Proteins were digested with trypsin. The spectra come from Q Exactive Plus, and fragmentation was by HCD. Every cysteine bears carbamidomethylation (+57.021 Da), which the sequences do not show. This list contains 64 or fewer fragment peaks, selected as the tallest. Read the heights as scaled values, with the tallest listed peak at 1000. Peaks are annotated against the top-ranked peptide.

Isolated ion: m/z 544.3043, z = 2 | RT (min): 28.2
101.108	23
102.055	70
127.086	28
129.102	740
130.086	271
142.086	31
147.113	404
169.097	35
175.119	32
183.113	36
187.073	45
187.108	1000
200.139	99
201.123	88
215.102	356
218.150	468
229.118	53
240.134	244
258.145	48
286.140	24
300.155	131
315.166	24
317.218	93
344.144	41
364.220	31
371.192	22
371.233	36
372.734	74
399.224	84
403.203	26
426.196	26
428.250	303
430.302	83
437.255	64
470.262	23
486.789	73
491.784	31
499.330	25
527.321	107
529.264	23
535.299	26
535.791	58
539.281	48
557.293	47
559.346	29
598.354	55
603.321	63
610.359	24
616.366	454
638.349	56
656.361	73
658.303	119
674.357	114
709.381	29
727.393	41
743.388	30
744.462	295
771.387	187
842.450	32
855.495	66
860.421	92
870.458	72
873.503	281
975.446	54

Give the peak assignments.
187.108  a2+
129.102  y1-H2O+
218.150  y2+
616.366  y6+
147.113  y1+
215.102  b2+
428.250  y8-H2O++
744.462  y7+
873.503  y8+
130.086  y1-NH3+
240.134  int EK-H2O
771.387  b7+
300.155  int GEL
658.303  b6+
200.139  y2-H2O+
317.218  y3+
201.123  y2-NH3+
399.224  int GELV
430.302  y4+
372.734  y7++
486.789  y9++
870.458  b8+
102.055  E immonium
855.495  y8-H2O+
437.255  y8++
535.791  precursor-NH3++
598.354  y6-H2O+
258.145  int EK
187.073  int GE
344.144  b3+
364.220  y7-NH3++
743.388  a7+
559.346  y5+
535.299  precursor-H2O++
315.166  int EKG
529.264  b5+
101.108  K immonium

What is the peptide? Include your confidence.
DVEKGELVAK 99%
Probable second peptide in the scan: LDGEASINNR (2+, m/z 544.77): y1+ 175.119, b2+ 229.118, b3+ 286.140, y3+ 403.203, y5+ 603.321, y6+ 674.357, y8+ 860.421, y9+ 975.446